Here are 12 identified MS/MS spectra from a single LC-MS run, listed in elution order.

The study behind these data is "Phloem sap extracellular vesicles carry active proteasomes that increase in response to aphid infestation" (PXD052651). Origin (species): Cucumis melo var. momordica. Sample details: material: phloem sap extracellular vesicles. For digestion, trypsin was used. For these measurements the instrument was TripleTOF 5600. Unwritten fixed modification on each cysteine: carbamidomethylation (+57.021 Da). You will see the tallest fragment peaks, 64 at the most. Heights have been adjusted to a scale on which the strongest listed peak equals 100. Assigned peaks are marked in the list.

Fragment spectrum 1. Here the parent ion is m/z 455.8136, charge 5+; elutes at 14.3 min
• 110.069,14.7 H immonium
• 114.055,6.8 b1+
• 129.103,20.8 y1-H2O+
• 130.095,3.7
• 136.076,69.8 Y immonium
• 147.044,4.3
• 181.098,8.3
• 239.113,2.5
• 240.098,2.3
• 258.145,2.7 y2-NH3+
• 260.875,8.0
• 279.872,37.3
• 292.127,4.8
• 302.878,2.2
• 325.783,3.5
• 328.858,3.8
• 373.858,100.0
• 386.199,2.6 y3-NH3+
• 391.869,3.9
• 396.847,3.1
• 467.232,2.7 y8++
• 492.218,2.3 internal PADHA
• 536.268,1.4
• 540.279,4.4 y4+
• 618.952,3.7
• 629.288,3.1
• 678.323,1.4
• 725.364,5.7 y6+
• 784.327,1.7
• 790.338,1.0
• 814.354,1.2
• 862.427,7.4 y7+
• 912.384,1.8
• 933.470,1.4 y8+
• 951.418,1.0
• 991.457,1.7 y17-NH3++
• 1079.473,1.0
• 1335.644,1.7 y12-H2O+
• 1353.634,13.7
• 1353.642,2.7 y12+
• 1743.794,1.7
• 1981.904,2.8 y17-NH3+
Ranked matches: {"(+42.01)-AYQQCTKPADHAHGQHQQK": 0.90}
Elemental formula: C95H143N33O31S | Calculated monoisotopic mass: 2274.0348 Da | Backbone bonds with an ion: 6 of 18 | Measured neutral mass: 2274.032 Da

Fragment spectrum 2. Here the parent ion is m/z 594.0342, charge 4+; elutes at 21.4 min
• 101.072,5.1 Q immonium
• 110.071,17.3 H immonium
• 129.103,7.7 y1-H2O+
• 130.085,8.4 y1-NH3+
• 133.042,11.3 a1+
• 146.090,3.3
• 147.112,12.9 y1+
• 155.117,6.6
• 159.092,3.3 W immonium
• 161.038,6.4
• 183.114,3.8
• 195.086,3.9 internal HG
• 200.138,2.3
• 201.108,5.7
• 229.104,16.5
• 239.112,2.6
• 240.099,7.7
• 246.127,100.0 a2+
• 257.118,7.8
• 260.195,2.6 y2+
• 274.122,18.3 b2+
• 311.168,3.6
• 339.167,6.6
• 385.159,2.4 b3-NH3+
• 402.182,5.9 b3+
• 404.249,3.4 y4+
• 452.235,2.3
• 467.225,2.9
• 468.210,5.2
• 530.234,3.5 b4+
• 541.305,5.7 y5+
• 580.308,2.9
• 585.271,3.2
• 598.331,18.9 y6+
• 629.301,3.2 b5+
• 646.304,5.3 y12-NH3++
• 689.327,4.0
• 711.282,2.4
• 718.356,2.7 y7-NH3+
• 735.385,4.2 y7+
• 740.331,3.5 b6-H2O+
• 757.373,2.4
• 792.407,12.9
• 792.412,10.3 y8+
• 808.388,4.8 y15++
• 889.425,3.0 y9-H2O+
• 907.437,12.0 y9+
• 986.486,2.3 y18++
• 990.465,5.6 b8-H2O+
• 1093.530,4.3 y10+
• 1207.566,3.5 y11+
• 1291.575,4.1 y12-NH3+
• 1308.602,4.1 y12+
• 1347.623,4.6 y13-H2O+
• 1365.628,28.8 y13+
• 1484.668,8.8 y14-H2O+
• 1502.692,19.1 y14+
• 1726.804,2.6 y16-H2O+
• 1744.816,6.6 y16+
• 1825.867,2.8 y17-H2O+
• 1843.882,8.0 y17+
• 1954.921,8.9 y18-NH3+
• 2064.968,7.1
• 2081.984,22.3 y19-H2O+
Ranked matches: {"CIQQVEIHGTNWDGHGHGSIK": 0.99}
Elemental formula: C101H153N33O32S | Calculated monoisotopic mass: 2372.1080 Da | Backbone bonds with an ion: 18 of 20 | Measured neutral mass: 2372.108 Da

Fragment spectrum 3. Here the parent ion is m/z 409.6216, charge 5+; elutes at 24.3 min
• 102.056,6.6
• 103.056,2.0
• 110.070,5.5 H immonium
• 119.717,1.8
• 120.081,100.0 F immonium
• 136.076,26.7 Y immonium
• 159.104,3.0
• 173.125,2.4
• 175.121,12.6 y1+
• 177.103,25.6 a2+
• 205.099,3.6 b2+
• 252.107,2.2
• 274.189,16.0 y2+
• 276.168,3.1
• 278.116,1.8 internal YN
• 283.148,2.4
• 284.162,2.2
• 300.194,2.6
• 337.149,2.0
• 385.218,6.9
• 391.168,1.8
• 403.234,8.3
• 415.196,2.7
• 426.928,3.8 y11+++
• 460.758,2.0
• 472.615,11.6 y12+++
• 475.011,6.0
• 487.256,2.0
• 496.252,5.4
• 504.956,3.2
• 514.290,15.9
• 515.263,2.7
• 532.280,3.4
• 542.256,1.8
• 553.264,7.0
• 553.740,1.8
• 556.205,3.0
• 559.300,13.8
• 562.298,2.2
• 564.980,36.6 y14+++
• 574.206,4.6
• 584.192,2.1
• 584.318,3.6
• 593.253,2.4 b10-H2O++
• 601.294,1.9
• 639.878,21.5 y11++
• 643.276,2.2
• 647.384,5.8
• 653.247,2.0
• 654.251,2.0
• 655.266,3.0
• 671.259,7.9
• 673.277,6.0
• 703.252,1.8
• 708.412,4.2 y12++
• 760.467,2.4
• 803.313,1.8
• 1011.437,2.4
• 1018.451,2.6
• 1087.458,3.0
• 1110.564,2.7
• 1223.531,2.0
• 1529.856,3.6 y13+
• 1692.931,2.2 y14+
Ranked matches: {"FGFYNHGGHWKRGLIVR": 0.90}
Elemental formula: C97H138N30O20 | Calculated monoisotopic mass: 2043.0704 Da | Backbone bonds with an ion: 7 of 16 | Measured neutral mass: 2043.072 Da

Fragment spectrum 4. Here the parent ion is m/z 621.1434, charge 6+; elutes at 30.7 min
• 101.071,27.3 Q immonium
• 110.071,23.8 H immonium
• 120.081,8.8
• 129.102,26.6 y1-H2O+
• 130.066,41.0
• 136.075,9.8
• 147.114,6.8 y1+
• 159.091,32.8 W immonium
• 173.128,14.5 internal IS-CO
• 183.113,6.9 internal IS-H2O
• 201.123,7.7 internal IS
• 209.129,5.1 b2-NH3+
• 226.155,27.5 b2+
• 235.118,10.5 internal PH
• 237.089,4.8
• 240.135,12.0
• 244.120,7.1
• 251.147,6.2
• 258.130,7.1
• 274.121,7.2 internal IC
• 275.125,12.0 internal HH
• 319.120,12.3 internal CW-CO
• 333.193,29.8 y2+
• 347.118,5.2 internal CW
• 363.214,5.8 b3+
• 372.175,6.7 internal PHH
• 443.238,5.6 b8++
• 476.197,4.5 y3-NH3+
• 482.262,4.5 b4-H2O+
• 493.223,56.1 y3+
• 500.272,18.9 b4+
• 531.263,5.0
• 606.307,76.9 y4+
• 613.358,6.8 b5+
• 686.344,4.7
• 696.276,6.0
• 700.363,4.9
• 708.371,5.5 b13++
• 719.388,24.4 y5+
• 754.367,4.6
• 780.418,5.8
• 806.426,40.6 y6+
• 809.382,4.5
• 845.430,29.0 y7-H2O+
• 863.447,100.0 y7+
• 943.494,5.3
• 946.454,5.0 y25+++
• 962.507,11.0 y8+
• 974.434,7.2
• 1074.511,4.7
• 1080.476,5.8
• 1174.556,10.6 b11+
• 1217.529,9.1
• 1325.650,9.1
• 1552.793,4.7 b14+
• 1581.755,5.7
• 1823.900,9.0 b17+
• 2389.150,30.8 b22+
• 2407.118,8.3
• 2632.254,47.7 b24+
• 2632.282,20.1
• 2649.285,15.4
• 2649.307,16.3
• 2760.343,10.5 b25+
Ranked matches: {"KPHHISNASSDKIHGVDLHEGEWGQVGSIICWK": 0.99}
Elemental formula: C164H249N49O49S | Calculated monoisotopic mass: 3720.8219 Da | Backbone bonds with an ion: 19 of 32 | Measured neutral mass: 3720.817 Da

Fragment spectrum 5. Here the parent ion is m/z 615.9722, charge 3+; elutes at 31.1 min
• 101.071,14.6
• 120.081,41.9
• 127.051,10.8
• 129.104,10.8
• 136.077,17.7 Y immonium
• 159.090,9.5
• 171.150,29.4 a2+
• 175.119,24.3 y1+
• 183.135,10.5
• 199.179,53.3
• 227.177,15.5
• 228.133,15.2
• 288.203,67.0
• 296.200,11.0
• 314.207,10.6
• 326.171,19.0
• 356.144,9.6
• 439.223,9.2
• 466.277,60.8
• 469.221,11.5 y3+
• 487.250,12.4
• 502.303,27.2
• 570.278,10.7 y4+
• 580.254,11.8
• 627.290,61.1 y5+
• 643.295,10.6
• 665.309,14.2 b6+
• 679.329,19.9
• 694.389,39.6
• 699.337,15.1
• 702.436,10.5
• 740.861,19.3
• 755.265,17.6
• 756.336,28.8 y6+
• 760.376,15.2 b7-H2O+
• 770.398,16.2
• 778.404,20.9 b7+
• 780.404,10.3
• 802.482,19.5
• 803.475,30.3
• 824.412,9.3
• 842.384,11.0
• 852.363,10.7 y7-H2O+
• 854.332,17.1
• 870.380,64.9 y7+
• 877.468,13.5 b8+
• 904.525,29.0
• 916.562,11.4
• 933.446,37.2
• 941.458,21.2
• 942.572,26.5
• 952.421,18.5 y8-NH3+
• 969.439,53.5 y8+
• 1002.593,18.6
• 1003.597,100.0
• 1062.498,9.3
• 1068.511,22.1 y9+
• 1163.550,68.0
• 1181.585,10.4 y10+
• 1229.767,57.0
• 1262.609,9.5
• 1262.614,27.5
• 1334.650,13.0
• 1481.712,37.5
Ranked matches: {"VVSSEYLVVNEGTMYR": 0.99}
Elemental formula: C81H128N20O27S | Calculated monoisotopic mass: 1844.8978 Da | Backbone bonds with an ion: 9 of 15 | Measured neutral mass: 1844.895 Da

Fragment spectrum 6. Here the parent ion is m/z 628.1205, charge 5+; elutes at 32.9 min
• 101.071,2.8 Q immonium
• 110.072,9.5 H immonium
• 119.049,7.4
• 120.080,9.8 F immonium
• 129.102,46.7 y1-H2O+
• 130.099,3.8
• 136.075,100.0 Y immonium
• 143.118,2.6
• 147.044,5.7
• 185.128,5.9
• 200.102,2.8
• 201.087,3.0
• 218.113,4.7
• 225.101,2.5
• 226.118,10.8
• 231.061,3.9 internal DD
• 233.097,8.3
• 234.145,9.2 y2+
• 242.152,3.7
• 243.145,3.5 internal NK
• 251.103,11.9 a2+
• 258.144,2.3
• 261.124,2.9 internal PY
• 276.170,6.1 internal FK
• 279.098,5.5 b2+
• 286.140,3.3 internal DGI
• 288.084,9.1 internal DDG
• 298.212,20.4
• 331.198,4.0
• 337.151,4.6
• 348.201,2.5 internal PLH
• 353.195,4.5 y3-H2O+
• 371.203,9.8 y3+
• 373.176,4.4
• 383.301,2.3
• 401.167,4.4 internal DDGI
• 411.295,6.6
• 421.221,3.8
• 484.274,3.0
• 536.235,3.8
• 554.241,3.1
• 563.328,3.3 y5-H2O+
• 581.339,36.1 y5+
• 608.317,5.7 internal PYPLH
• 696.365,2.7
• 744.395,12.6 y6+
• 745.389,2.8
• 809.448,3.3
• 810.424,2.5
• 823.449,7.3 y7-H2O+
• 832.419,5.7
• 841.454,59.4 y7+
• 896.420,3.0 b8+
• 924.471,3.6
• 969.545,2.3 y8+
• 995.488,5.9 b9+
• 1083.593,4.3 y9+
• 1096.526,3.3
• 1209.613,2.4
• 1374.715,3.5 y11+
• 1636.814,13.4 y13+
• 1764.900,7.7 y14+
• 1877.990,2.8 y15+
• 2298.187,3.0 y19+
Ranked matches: {"YDDGIFKGVYTLKFDYQNKPYPLHSK": 0.99}
Elemental formula: C149H214N34O41 | Calculated monoisotopic mass: 3135.5706 Da | Backbone bonds with an ion: 15 of 25 | Measured neutral mass: 3135.566 Da

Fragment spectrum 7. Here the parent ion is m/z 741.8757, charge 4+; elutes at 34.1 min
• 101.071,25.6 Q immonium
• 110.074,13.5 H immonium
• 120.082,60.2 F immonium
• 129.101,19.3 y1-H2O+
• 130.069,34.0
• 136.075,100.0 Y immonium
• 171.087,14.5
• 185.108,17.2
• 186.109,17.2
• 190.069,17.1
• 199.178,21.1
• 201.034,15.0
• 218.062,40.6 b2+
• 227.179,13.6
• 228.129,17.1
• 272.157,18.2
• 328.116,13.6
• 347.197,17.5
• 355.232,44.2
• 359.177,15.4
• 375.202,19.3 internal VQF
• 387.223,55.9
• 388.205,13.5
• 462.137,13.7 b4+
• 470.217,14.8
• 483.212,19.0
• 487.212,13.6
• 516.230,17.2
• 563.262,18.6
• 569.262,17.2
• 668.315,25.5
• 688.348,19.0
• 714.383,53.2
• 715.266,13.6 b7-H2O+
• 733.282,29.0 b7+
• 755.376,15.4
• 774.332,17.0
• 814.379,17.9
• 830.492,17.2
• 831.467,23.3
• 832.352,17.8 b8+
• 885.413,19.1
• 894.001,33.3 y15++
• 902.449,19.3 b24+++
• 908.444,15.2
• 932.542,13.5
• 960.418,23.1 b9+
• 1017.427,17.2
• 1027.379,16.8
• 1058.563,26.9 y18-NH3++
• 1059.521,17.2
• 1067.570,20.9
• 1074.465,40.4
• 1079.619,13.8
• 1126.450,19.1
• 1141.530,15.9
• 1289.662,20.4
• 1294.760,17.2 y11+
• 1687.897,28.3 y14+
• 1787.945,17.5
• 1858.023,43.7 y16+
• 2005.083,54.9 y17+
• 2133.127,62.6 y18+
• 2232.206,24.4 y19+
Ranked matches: {"GCEDTGLVQFAVTEYSNHEKRGLLIK": 0.90}
Elemental formula: C129H206N36O42S | Calculated monoisotopic mass: 2963.4811 Da | Backbone bonds with an ion: 10 of 25 | Measured neutral mass: 2963.474 Da

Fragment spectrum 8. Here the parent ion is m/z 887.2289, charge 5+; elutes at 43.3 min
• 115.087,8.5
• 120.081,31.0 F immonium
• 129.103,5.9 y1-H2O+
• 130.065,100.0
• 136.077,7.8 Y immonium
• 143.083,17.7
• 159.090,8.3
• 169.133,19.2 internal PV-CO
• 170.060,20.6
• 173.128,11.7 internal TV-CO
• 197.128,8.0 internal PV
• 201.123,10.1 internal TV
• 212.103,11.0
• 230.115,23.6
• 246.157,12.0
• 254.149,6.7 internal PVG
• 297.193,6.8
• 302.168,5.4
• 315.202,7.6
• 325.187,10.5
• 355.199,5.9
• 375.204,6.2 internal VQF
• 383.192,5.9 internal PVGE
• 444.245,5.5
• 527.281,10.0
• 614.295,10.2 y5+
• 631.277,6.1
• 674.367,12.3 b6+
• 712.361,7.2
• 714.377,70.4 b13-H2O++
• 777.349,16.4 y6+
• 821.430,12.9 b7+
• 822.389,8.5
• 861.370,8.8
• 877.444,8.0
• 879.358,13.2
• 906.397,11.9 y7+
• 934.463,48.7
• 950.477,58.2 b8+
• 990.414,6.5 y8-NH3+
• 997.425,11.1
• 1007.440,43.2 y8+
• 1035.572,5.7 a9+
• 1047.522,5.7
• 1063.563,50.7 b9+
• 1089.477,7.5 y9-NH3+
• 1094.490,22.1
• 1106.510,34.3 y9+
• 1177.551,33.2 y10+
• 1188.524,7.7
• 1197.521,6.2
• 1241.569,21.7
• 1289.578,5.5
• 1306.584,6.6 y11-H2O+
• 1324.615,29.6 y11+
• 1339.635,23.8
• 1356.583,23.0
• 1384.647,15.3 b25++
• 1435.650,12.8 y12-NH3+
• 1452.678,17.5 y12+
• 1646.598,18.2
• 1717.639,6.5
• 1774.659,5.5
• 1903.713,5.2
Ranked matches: {"KPIGMFFELPVGEFTVNNKGCEDTGLVQFAVTEYSNHEK": 0.90}
Elemental formula: C199H299N49O62S2 | Calculated monoisotopic mass: 4431.1192 Da | Backbone bonds with an ion: 13 of 38 | Measured neutral mass: 4431.108 Da

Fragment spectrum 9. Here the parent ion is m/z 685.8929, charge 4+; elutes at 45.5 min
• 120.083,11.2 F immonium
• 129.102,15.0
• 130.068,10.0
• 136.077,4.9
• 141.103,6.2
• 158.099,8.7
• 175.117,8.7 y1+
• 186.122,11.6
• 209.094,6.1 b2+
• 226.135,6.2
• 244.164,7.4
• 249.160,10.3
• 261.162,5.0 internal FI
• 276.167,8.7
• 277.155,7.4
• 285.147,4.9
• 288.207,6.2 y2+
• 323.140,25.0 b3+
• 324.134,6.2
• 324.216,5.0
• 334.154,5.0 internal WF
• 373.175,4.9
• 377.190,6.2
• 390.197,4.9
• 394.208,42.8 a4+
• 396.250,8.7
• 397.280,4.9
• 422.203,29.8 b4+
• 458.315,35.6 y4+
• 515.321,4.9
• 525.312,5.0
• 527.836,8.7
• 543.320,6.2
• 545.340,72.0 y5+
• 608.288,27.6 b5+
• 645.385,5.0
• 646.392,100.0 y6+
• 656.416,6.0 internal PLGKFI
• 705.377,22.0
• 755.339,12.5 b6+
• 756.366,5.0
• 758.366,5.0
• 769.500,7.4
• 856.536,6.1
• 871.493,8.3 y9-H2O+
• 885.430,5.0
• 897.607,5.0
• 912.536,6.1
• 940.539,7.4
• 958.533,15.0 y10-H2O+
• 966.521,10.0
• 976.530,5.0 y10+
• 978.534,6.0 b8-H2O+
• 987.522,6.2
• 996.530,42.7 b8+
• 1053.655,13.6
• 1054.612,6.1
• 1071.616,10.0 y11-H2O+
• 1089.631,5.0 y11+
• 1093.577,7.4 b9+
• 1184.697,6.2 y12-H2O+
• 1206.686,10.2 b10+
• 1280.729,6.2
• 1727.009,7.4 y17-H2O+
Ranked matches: {"(-17.03)-QPNVWFKIPLGKFIISGSVTSGILR": 0.99}
Elemental formula: C131H206N32O32 | Calculated monoisotopic mass: 2739.5476 Da | Backbone bonds with an ion: 15 of 24 | Measured neutral mass: 2739.542 Da

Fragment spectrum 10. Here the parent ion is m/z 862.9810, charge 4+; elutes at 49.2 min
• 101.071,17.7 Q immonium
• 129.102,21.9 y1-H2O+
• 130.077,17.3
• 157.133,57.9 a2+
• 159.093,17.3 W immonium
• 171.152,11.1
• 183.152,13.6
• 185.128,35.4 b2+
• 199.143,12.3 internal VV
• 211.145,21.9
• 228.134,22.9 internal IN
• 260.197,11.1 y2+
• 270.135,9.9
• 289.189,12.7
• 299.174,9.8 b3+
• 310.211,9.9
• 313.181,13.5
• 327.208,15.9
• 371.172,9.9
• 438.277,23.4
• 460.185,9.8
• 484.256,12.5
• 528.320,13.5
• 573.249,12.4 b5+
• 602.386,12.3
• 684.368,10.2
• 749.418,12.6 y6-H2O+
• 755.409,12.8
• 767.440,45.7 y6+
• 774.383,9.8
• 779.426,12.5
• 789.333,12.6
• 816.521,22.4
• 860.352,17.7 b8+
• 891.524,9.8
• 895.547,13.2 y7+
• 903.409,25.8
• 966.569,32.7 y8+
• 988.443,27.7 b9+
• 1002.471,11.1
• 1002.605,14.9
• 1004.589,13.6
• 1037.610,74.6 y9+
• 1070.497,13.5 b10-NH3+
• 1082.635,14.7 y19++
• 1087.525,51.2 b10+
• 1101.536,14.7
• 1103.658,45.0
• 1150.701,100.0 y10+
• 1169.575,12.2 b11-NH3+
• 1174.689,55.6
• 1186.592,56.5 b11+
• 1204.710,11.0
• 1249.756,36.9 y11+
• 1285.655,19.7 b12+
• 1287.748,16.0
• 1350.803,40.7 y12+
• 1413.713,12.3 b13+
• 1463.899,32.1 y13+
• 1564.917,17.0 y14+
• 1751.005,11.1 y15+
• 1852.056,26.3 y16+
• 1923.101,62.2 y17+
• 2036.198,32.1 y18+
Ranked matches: {"AINNCATDKVVVQIATWTLTVIAAKHQIELK": 0.99}
Elemental formula: C154H258N42O45S | Calculated monoisotopic mass: 3447.8912 Da | Backbone bonds with an ion: 22 of 30 | Measured neutral mass: 3447.895 Da

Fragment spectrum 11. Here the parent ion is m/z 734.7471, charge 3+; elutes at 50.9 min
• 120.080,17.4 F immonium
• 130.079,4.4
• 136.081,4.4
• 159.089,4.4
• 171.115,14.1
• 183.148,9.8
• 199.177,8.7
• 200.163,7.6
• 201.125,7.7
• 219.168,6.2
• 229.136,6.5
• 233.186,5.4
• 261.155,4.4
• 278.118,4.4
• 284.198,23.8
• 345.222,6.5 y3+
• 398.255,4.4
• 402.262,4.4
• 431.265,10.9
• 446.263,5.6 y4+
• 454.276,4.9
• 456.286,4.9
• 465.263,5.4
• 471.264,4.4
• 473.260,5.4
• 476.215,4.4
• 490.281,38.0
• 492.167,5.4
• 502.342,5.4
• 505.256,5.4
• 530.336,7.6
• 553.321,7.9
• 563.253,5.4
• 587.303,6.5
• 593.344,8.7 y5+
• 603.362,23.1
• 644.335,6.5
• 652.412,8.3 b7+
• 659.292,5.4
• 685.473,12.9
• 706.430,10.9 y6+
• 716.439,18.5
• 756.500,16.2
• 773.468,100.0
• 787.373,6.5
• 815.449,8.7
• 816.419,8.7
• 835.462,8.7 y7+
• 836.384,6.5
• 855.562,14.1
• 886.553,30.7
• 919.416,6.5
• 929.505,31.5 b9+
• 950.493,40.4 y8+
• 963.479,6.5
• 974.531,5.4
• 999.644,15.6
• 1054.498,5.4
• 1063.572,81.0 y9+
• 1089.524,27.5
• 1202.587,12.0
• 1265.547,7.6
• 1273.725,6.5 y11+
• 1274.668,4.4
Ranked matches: {"VPTVGVVYNPIIDELFTGIR": 0.90}
Elemental formula: C103H164N24O29 | Calculated monoisotopic mass: 2201.2096 Da | Backbone bonds with an ion: 9 of 19 | Measured neutral mass: 2201.219 Da
Another precursor seems to contribute: AVIFVDNSGADIILGILPFAR/3 at m/z 734.42, with b3+ 284.20, b4+ 431.27, b5+ 530.34, y5+ 603.36, y6+ 716.44, y7+ 773.47, y8+ 886.55, b11+ 1089.52

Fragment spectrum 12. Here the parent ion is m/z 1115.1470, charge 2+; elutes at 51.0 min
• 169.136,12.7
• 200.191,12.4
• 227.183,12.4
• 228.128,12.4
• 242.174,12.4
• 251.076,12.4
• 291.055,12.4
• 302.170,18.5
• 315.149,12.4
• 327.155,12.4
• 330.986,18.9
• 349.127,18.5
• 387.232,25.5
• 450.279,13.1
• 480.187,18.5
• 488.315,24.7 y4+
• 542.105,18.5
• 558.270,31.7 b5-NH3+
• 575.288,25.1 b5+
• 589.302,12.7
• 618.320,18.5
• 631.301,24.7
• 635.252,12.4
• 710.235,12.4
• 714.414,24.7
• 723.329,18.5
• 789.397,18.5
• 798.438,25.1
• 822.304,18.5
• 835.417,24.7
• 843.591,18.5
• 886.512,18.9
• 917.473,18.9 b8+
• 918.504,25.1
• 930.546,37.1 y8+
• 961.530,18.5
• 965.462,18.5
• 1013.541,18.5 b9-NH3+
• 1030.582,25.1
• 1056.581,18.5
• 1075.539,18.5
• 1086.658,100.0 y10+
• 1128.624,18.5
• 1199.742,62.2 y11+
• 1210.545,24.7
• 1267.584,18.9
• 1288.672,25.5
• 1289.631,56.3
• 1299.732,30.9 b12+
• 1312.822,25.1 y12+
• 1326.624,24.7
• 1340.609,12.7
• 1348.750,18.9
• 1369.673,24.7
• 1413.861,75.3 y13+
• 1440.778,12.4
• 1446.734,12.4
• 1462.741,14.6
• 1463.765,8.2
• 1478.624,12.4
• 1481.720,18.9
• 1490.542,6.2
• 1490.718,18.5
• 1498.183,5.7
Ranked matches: {"IINSM(+15.99)LQTLLGVSLIEILSR": 0.90}
Elemental formula: C99H177N25O30S | Calculated monoisotopic mass: 2228.2814 Da | Backbone bonds with an ion: 7 of 19 | Measured neutral mass: 2228.279 Da